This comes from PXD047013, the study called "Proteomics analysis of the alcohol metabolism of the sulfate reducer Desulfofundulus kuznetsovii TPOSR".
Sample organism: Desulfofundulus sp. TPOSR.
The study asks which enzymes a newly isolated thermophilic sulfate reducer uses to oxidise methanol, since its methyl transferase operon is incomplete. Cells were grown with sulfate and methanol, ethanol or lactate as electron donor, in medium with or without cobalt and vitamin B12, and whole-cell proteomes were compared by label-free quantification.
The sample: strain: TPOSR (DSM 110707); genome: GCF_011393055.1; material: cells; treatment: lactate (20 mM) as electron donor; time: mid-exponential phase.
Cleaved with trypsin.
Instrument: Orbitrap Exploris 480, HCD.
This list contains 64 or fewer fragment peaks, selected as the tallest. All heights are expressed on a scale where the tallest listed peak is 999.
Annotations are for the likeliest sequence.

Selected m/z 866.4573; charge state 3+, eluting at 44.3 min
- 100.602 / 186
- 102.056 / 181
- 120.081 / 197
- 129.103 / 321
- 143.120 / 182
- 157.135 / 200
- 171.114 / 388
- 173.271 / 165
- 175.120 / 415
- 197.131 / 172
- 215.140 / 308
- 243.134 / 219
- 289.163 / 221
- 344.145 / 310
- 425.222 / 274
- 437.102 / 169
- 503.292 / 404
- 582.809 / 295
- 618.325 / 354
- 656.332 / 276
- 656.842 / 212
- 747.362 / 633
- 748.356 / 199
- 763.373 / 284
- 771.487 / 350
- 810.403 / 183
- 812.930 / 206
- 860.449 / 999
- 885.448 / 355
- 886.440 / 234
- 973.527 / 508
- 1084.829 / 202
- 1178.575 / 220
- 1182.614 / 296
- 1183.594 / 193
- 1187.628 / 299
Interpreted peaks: 175.120 -> y1+; 503.292 -> y5+; 618.325 -> y6+; 747.362 -> y7+; 860.449 -> y8+; 973.527 -> y9+; 1187.628 -> y11+; 243.134 -> b2+; 885.448 -> b8+; 1182.614 -> b11+; 656.332 -> b12++; 763.373 -> b14++; 1183.594 -> b22++; 582.809 -> b11-H2O++; 102.056 -> a1+; 215.140 -> a2+; 143.120 -> int(LG-CO); 171.114 -> int(LG); 344.145 -> int(EVD)
Interpretation: EILDSRGNPTVEVDVLLEDGTLGR, confident, 99%
Calculated mass: 2596.3344 Da
Intensity explained: 65%
Cleavages seen: 13 of 23
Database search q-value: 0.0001
Protein: Enolase (eno, A0A1M6C4K1)
Protein positions: 12-35
Neutral mass: 2596.350 Da
Order not shown by the fragments: E1-I2, L3-N8, P9-V11, G20-L22